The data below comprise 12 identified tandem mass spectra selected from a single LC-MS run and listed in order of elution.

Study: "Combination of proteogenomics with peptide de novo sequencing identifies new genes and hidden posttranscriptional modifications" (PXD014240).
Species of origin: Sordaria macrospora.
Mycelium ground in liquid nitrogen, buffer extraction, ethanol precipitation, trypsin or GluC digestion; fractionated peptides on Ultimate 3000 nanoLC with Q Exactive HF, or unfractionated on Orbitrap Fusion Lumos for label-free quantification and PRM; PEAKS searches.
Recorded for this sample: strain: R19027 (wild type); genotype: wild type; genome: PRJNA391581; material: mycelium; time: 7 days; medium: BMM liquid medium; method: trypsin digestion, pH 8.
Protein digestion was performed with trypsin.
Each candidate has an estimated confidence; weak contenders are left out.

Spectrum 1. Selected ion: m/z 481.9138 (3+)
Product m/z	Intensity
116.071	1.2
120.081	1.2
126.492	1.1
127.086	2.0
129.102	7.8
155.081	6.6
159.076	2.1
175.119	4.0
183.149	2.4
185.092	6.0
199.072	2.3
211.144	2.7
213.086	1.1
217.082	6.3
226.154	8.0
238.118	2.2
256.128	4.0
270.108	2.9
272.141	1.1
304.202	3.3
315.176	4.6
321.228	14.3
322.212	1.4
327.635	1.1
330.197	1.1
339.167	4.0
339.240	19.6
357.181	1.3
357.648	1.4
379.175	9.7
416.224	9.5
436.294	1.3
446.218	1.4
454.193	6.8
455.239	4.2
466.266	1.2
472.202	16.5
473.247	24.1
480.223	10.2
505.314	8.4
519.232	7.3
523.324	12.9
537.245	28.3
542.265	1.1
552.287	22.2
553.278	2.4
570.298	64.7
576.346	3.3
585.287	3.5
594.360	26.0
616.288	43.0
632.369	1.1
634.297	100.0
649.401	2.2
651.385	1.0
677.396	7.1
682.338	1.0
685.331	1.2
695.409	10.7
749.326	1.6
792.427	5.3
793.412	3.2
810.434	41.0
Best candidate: KPLPSATDPGTGM(ox)R (prob. 99%)
Backbone bonds with an ion: 11 of 13 | Residues whose order the peaks leave open: K1-P2, G12-M13
Interpreted peaks:
| m/z | ion |
|---|---|
| 175.119 | y1 |
| 379.175 | y3 |
| 480.223 | y4 |
| 537.245 | y5 |
| 634.297 | y6 |
| 749.326 | y7 |
| 226.154 | b2 |
| 339.240 | b3 |
| 436.294 | b4 |
| 523.324 | b5 |
| 594.360 | b6 |
| 695.409 | b7 |
| 810.434 | b8 |
| 315.176 | y3-CH4SO |
| 416.224 | y4-CH4SO |
| 473.247 | y5-CH4SO |
| 519.232 | y5-H2O |
| 570.298 | y6-CH4SO |
| 616.288 | y6-H2O |
| 685.331 | y7-CH4SO |
| 321.228 | b3-H2O |
| 322.212 | b3-NH3 |
| 505.314 | b5-H2O |
| 576.346 | b6-H2O |
| 677.396 | b7-H2O |
| 792.427 | b8-H2O |
| 793.412 | b8-NH3 |
| 553.278 | b12-NH3++ |
| 127.086 | internal PG-CO |
| 155.081 | internal PG |
| 159.076 | internal SA |
| 183.149 | internal PL-CO |
| 185.092 | internal PS |
| 199.072 | internal TD-H2O |
| 211.144 | internal PL |
| 213.086 | internal DP |
| 217.082 | internal TD |
| 238.118 | internal PSA-H2O |
| 256.128 | internal PSA |
| 270.108 | internal DPG |
| 466.266 | internal PLPSA |
| 472.202 | internal PSATD |

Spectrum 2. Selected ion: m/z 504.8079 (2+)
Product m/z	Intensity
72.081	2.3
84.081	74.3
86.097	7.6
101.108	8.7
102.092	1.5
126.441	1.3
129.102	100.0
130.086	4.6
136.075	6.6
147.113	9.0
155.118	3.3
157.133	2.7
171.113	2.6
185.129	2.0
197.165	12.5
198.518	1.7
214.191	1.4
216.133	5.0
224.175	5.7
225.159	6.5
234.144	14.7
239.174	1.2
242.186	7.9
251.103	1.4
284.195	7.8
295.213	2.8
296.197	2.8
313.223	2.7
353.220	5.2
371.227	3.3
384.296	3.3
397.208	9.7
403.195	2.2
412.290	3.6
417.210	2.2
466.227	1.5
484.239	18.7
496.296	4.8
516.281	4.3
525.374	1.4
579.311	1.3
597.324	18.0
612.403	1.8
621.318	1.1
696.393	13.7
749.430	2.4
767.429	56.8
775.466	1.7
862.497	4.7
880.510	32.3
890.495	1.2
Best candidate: KLAVISYSK (prob. 99%)
Backbone bonds with an ion: 8 of 8 | Residues whose order the peaks leave open: none
Interpreted peaks:
| m/z | ion |
|---|---|
| 147.113 | y1 |
| 234.144 | y2 |
| 397.208 | y3 |
| 484.239 | y4 |
| 597.324 | y5 |
| 696.393 | y6 |
| 767.429 | y7 |
| 880.510 | y8 |
| 242.186 | b2 |
| 313.223 | b3 |
| 412.290 | b4 |
| 525.374 | b5 |
| 612.403 | b6 |
| 775.466 | b7 |
| 862.497 | b8 |
| 129.102 | y1-H2O |
| 130.086 | y1-NH3 |
| 216.133 | y2-H2O |
| 466.227 | y4-H2O |
| 579.311 | y5-H2O |
| 224.175 | b2-H2O |
| 225.159 | b2-NH3 |
| 295.213 | b3-H2O |
| 296.197 | b3-NH3 |
| 101.108 | a1 |
| 214.191 | a2 |
| 384.296 | a4 |
| 496.296 | precursor-NH3++ |
| 157.133 | internal LA-CO |
| 171.113 | internal AV |
| 185.129 | internal LA |
| 251.103 | internal SY |
| 284.195 | internal LAV |
| 371.227 | internal AVIS |
| 72.081 | imm(V) |
| 84.081 | imm(K-NH3) |
| 86.097 | imm(L/I) |
| 136.075 | imm(Y) |

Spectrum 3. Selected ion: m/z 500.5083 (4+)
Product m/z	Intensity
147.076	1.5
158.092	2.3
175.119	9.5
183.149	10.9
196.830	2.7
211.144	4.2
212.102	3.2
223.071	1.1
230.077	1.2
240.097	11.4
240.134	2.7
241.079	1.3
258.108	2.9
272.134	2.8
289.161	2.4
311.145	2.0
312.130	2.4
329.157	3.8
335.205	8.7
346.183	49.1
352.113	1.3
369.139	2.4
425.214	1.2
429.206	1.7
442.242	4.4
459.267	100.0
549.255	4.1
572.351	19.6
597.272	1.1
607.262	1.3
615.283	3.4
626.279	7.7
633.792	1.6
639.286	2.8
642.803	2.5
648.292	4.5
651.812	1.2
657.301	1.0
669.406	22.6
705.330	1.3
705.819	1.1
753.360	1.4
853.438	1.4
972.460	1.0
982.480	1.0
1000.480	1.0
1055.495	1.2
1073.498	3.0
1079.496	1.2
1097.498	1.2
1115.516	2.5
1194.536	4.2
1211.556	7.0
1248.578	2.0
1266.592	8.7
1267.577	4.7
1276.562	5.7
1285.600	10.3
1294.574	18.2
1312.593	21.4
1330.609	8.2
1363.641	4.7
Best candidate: EQEKEKVEDNTPILGNR (prob. 99%)
Backbone bonds with an ion: 9 of 16 | Residues whose order the peaks leave open: E1-Q2, E3-D9
Interpreted peaks:
| m/z | ion |
|---|---|
| 175.119 | y1 |
| 289.161 | y2 |
| 346.183 | y3 |
| 459.267 | y4 |
| 572.351 | y5 |
| 669.406 | y6 |
| 335.205 | y6++ |
| 258.108 | b2 |
| 1115.516 | b9 |
| 615.283 | b10++ |
| 1330.609 | b11 |
| 158.092 | y1-NH3 |
| 272.134 | y2-NH3 |
| 329.157 | y3-NH3 |
| 442.242 | y4-NH3 |
| 240.097 | b2-H2O |
| 241.079 | b2-NH3 |
| 369.139 | b3-H2O |
| 626.279 | b5-H2O |
| 853.438 | b7-H2O |
| 982.480 | b8-H2O |
| 549.255 | b9-H2O++ |
| 1211.556 | b10-H2O |
| 1312.593 | b11-H2O |
| 657.301 | b11-NH3++ |
| 705.330 | b12-H2O++ |
| 705.819 | b12-NH3++ |
| 183.149 | internal PI-CO |
| 211.144 | internal PI |
| 230.077 | internal DN |

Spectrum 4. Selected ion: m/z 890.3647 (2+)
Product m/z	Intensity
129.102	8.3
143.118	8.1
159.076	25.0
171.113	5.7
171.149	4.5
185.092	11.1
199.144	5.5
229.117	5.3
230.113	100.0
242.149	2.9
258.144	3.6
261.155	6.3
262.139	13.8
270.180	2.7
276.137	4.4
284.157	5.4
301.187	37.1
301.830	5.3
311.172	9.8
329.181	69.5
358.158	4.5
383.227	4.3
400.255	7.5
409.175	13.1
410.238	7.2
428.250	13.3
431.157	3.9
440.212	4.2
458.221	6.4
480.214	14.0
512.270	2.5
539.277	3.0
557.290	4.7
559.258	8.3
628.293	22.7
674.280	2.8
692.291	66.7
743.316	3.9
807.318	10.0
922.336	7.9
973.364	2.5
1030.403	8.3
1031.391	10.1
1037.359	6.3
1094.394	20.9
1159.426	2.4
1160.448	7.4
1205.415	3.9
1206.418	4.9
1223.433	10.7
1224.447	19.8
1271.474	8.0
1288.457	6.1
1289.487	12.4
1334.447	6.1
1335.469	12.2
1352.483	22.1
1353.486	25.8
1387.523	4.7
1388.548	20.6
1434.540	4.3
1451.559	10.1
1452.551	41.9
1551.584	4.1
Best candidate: SAAVVEEGDDDPDAM(ox)KD (prob. 99%)
Backbone bonds with an ion: 12 of 16 | Residues whose order the peaks leave open: S1-A2, G8-D9, P12-D13, K16-D17
Interpreted peaks:
| m/z | ion |
|---|---|
| 262.139 | y2 |
| 409.175 | y3 |
| 480.214 | y4 |
| 692.291 | y6 |
| 807.318 | y7 |
| 922.336 | y8 |
| 1094.394 | y10 |
| 1223.433 | y11 |
| 1352.483 | y12 |
| 1451.559 | y13 |
| 159.076 | b2 |
| 230.113 | b3 |
| 329.181 | b4 |
| 428.250 | b5 |
| 557.290 | b6 |
| 628.293 | y6-CH4SO |
| 674.280 | y6-H2O |
| 743.316 | y7-CH4SO |
| 1205.415 | y11-H2O |
| 1206.418 | y11-NH3 |
| 311.172 | b4-H2O |
| 410.238 | b5-H2O |
| 539.277 | b6-H2O |
| 301.187 | a4 |
| 400.255 | a5 |
| 143.118 | internal AV-CO |
| 171.113 | internal AV |
| 171.149 | internal VV-CO |
| 199.144 | internal VV |
| 229.117 | internal VE |
| 242.149 | internal AAV |
| 270.180 | internal AVV |
| 276.137 | internal M(ox)K |
| 358.158 | internal VEE |
| 431.157 | internal PDAM(ox) |
| 559.258 | internal PDAM(ox)K |
| 1353.486 | y12 iso1 |

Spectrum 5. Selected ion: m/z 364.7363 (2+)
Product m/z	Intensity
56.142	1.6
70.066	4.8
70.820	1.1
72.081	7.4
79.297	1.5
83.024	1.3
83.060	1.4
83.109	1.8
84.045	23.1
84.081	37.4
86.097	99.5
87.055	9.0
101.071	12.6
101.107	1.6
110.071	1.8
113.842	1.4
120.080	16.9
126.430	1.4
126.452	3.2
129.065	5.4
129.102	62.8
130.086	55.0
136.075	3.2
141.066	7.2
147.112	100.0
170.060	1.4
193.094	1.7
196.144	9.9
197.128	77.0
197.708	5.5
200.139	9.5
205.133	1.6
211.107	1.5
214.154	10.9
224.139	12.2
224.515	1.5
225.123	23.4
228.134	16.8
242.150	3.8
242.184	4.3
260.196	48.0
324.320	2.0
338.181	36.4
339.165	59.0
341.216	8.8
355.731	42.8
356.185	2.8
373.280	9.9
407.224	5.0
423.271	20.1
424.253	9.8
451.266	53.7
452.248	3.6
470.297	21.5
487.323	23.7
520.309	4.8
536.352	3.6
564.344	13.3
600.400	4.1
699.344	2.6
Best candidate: QLVAGLK (prob. 95%)
Backbone bonds with an ion: 5 of 6 | Residues whose order the peaks leave open: A4-G5
Interpreted peaks:
| m/z | ion |
|---|---|
| 147.112 | y1 |
| 260.196 | y2 |
| 487.323 | y5 |
| 600.400 | y6 |
| 242.150 | b2 |
| 341.216 | b3 |
| 129.102 | y1-H2O |
| 130.086 | y1-NH3 |
| 242.184 | y2-H2O |
| 470.297 | y5-NH3 |
| 224.139 | b2-H2O |
| 225.123 | b2-NH3 |
| 451.266 | b5-H2O |
| 452.248 | b5-NH3 |
| 564.344 | b6-H2O |
| 101.071 | a1 |
| 214.154 | a2 |
| 355.731 | precursor-H2O++ |
| 129.065 | internal AG |
| 228.134 | internal VAG |
| 72.081 | imm(V) |
| 84.045 | imm(Q-NH3) |
| 84.081 | imm(K-NH3) |
| 86.097 | imm(L/I) |
| 101.107 | imm(K) |

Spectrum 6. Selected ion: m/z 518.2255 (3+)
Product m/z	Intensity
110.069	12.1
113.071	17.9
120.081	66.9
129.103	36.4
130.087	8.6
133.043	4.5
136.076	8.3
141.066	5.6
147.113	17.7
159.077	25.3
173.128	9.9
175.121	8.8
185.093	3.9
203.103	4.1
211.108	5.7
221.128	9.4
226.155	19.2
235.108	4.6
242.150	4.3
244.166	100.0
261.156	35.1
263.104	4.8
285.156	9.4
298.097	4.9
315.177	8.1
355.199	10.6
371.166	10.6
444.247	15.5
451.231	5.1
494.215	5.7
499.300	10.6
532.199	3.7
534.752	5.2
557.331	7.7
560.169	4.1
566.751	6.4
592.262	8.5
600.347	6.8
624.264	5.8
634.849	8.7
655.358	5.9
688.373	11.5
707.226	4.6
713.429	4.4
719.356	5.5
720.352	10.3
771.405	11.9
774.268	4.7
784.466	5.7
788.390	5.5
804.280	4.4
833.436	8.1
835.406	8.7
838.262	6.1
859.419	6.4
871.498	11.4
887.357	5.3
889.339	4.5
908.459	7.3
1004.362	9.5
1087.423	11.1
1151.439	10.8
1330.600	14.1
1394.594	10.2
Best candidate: GTFDC(cam)HM(ox)MIAEPK (prob. 90%); GTFDC(cam)HMM(ox)IAEPK (prob. 5%)
The peaks do not settle the modification site.
Backbone bonds with an ion: 9 of 12 | Residues whose order the peaks leave open: G1-T2, C5-H6, A10-E11
Interpreted peaks under the best match:
| m/z | ion |
|---|---|
| 147.113 | y1 |
| 244.166 | y2 |
| 444.247 | y4 |
| 557.331 | y5 |
| 688.373 | y6 |
| 835.406 | y7 |
| 566.751 | y9++ |
| 624.264 | y10++ |
| 1394.594 | y11 |
| 159.077 | b2 |
| 129.103 | y1-H2O |
| 130.087 | y1-NH3 |
| 226.155 | y2-H2O |
| 355.199 | y3-H2O |
| 771.405 | y7-CH4SO |
| 534.752 | y9-CH4SO++ |
| 592.262 | y10-CH4SO++ |
| 1330.600 | y11-CH4SO |
| 141.066 | b2-H2O |
| 235.108 | internal FD-CO |
| 263.104 | internal FD |
| 298.097 | internal C(cam)H |
| 110.069 | imm(H) |
| 120.081 | imm(F) |
| 133.043 | imm(C(cam)) |

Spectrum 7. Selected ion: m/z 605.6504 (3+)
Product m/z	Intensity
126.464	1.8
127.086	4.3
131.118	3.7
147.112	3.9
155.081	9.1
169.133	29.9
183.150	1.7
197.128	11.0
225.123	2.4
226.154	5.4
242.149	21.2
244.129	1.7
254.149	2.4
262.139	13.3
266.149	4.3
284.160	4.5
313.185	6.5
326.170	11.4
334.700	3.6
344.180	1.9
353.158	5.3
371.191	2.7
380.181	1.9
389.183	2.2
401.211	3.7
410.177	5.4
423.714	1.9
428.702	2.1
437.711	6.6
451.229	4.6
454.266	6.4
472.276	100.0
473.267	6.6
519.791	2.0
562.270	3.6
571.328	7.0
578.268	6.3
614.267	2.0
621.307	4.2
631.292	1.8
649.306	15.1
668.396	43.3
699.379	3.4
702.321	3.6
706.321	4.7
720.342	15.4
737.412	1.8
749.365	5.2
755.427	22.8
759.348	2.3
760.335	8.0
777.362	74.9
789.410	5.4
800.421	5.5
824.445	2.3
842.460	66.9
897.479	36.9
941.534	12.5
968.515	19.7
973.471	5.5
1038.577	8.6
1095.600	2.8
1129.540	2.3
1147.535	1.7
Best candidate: TNHGPAAAGPVSSPVPLDK (prob. 99%)
Backbone bonds with an ion: 14 of 18 | Residues whose order the peaks leave open: T1-N2, P5-A6, P14-V15, P16-L17
Interpreted peaks:
| m/z | ion |
|---|---|
| 147.112 | y1 |
| 262.139 | y2 |
| 472.276 | y4 |
| 668.396 | y6 |
| 334.700 | y6++ |
| 755.427 | y7 |
| 842.460 | y8 |
| 941.534 | y9 |
| 1038.577 | y10 |
| 519.791 | y10++ |
| 1095.600 | y11 |
| 800.421 | y17++ |
| 353.158 | b3 |
| 410.177 | b4 |
| 578.268 | b6 |
| 649.306 | b7 |
| 720.342 | b8 |
| 777.362 | b9 |
| 389.183 | b9++ |
| 437.711 | b10++ |
| 973.471 | b11 |
| 1147.535 | b13 |
| 244.129 | y2-H2O |
| 454.266 | y4-H2O |
| 737.412 | y7-H2O |
| 824.445 | y8-H2O |
| 631.292 | b7-H2O |
| 702.321 | b8-H2O |
| 759.348 | b9-H2O |
| 760.335 | b9-NH3 |
| 380.181 | b9-H2O++ |
| 428.702 | b10-H2O++ |
| 1129.540 | b13-H2O |
| 621.307 | a7 |
| 749.365 | a9 |
| 127.086 | internal GP-CO |
| 155.081 | internal GP |
| 169.133 | internal PV-CO |
| 197.128 | internal PV |
| 254.149 | internal GPV |
| 266.149 | internal PVS-H2O |
| 284.160 | internal PVS |
| 326.170 | internal PLD |
| 371.191 | internal PVSS |
Likely co-fragmented peptide: LQAPTGAGLPER, 2+, precursor 605.33. Ions: b2 242.149, b3 313.185, y3 401.211, y7 699.379, y9 897.479, y10 968.515

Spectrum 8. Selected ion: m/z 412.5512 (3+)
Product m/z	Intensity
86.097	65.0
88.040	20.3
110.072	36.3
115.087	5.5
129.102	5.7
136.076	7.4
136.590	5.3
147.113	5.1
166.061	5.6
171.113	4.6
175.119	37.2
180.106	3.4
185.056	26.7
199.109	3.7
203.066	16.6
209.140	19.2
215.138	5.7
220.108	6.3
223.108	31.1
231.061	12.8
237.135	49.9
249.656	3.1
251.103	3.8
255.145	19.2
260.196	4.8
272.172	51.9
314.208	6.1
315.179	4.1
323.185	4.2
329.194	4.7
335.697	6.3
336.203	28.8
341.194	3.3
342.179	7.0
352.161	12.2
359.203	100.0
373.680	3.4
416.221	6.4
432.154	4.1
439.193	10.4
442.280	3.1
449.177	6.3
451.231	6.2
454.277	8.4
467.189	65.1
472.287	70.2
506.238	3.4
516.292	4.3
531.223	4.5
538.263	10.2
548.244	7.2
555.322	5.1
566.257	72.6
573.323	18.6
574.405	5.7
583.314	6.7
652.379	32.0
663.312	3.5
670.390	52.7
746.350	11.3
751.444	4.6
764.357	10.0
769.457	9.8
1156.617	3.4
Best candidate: DDVHVPTLSPR (prob. 99%)
Backbone bonds with an ion: 8 of 10 | Residues whose order the peaks leave open: V3-H4
Interpreted peaks:
| m/z | ion |
|---|---|
| 175.119 | y1 |
| 272.172 | y2 |
| 136.590 | y2++ |
| 359.203 | y3 |
| 180.106 | y3++ |
| 472.287 | y4 |
| 670.390 | y6 |
| 335.697 | y6++ |
| 769.457 | y7 |
| 231.061 | b2 |
| 467.189 | b4 |
| 566.257 | b5 |
| 663.312 | b6 |
| 764.357 | b7 |
| 255.145 | y2-NH3 |
| 341.194 | y3-H2O |
| 342.179 | y3-NH3 |
| 454.277 | y4-H2O |
| 555.322 | y5-H2O |
| 652.379 | y6-H2O |
| 751.444 | y7-H2O |
| 449.177 | b4-H2O |
| 548.244 | b5-H2O |
| 746.350 | b7-H2O |
| 373.680 | b7-H2O++ |
| 88.040 | a1 |
| 203.066 | a2 |
| 439.193 | a4 |
| 538.263 | a5 |
| 171.113 | internal PT-CO |
| 199.109 | internal PT |
| 209.140 | internal VH-CO |
| 215.138 | internal TL |
| 237.135 | internal VH |
| 336.203 | internal VHV |
| 352.161 | internal DVH |
| 451.231 | internal DVHV |
| 86.097 | imm(L/I) |
| 110.072 | imm(H) |

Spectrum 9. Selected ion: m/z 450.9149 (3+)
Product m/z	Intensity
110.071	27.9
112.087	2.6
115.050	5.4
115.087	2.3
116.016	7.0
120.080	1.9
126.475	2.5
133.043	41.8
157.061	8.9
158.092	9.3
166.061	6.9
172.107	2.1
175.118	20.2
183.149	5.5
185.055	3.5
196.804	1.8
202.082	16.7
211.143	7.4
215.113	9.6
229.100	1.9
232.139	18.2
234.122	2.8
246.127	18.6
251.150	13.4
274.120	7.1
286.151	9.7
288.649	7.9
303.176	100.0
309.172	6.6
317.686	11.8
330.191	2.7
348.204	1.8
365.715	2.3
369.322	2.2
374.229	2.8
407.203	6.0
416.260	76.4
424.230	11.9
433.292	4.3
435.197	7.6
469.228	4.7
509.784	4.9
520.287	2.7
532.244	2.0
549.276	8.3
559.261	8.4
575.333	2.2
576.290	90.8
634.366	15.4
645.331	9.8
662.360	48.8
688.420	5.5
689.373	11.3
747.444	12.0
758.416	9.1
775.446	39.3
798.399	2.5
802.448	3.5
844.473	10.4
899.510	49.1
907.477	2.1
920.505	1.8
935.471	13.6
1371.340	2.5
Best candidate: SNIHPLIC(cam)IAGR (prob. 99%)
Backbone bonds with an ion: 9 of 11 | Residues whose order the peaks leave open: S1-N2, I3-H4
Interpreted peaks:
| m/z | ion |
|---|---|
| 175.118 | y1 |
| 232.139 | y2 |
| 303.176 | y3 |
| 416.260 | y4 |
| 576.290 | y5 |
| 288.649 | y5++ |
| 689.373 | y6 |
| 899.510 | y8 |
| 575.333 | y10++ |
| 202.082 | b2 |
| 549.276 | b5 |
| 662.360 | b6 |
| 775.446 | b7 |
| 935.471 | b8 |
| 158.092 | y1-NH3 |
| 215.113 | y2-NH3 |
| 286.151 | y3-NH3 |
| 559.261 | y5-NH3 |
| 185.055 | b2-NH3 |
| 435.197 | b4-NH3 |
| 645.331 | b6-NH3 |
| 758.416 | b7-NH3 |
| 634.366 | a6 |
| 747.444 | a7 |
| 907.477 | a8 |
| 183.149 | internal PL-CO |
| 211.143 | internal PL |
| 246.127 | internal IC(cam)-CO |
| 251.150 | internal IH |
| 274.120 | internal IC(cam) |
| 348.204 | internal IHP |
| 110.071 | imm(H) |
| 112.087 | imm(R-NH3) |
| 133.043 | imm(C(cam)) |

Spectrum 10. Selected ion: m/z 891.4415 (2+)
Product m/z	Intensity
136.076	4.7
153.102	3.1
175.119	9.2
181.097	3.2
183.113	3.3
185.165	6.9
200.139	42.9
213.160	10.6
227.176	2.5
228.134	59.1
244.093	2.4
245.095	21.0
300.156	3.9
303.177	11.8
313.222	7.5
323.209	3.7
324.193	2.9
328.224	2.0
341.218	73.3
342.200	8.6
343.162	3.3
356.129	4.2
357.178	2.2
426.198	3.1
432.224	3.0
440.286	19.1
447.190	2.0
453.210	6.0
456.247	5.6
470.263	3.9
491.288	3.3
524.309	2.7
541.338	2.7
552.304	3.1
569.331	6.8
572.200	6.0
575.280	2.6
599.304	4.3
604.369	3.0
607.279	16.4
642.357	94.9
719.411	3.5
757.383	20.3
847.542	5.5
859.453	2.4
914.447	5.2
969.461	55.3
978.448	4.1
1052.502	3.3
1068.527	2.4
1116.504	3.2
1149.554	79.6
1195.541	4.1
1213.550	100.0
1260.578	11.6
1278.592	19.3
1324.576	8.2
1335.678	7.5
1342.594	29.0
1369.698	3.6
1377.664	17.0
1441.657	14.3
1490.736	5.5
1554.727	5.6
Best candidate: NILVEPM(ox)PDDPLEQR (prob. 99%)
Backbone bonds with an ion: 11 of 14 | Residues whose order the peaks leave open: N1-I2, P8-D9, P11-L12
Interpreted peaks:
| m/z | ion |
|---|---|
| 175.119 | y1 |
| 303.177 | y2 |
| 432.224 | y3 |
| 642.357 | y5 |
| 757.383 | y6 |
| 969.461 | y8 |
| 1116.504 | y9 |
| 1213.550 | y10 |
| 607.279 | y10++ |
| 1342.594 | y11 |
| 1441.657 | y12 |
| 228.134 | b2 |
| 341.218 | b3 |
| 440.286 | b4 |
| 569.331 | b5 |
| 1052.502 | y9-CH4SO |
| 1149.554 | y10-CH4SO |
| 1195.541 | y10-H2O |
| 575.280 | y10-CH4SO++ |
| 1278.592 | y11-CH4SO |
| 1324.576 | y11-H2O |
| 1377.664 | y12-CH4SO |
| 323.209 | b3-H2O |
| 324.193 | b3-NH3 |
| 552.304 | b5-NH3 |
| 200.139 | a2 |
| 313.222 | a3 |
| 541.338 | a5 |
| 185.165 | internal LV-CO |
| 213.160 | internal LV |
| 227.176 | internal IL |
| 245.095 | internal PM(ox) |
| 342.200 | internal LVE |
| 572.200 | internal PM(ox)PDD |

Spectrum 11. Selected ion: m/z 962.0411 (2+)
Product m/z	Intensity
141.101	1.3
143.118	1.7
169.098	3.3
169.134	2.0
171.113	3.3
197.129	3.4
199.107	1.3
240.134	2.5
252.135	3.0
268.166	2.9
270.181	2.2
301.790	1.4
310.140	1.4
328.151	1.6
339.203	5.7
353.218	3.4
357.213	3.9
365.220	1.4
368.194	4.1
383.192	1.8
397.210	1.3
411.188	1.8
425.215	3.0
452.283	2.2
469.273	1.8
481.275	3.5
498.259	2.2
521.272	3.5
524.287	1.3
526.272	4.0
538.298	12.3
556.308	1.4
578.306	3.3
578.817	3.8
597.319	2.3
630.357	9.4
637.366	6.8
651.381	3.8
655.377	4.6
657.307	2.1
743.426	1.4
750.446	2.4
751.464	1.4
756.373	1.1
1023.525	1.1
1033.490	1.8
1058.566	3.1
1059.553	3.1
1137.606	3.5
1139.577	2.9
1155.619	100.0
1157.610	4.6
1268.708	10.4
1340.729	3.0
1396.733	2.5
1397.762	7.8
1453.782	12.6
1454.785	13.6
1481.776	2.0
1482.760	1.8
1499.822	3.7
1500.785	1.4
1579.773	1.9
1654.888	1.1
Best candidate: GIVSIGGALPPSMIPSISAR (prob. 90%)
Backbone bonds with an ion: 8 of 19 | Residues whose order the peaks leave open: G1-I2, G6-A8, P11-I14, P15-R20
Interpreted peaks:
| m/z | ion |
|---|---|
| 630.357 | y6 |
| 1058.566 | y10 |
| 1155.619 | y11 |
| 1268.708 | y12 |
| 1453.782 | y15 |
| 171.113 | b2 |
| 270.181 | b3 |
| 357.213 | b4 |
| 655.377 | b8 |
| 521.272 | y10-NH3++ |
| 1137.606 | y11-H2O |
| 339.203 | b4-H2O |
| 452.283 | b5-H2O |
| 637.366 | b8-H2O |
| 750.446 | b9-H2O |
| 143.118 | a2 |
| 526.272 | internal PPSMI |
| 1454.785 | y15 iso1 |

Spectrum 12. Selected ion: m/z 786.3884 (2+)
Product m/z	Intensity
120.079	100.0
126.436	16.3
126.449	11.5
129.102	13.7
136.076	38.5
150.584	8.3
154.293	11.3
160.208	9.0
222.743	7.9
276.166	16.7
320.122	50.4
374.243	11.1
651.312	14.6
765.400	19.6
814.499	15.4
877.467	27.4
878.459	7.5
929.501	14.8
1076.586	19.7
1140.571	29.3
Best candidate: FGDLFDLIM(ox)LDTR (prob. 90%)
Backbone bonds with an ion: 4 of 12 | Residues whose order the peaks leave open: F1-D3, L4-D6, M9-D11, T12-R13
Interpreted peaks:
| m/z | ion |
|---|---|
| 276.166 | y2 |
| 651.312 | y5 |
| 877.467 | y7 |
| 320.122 | b3 |
| 120.079 | imm(F) |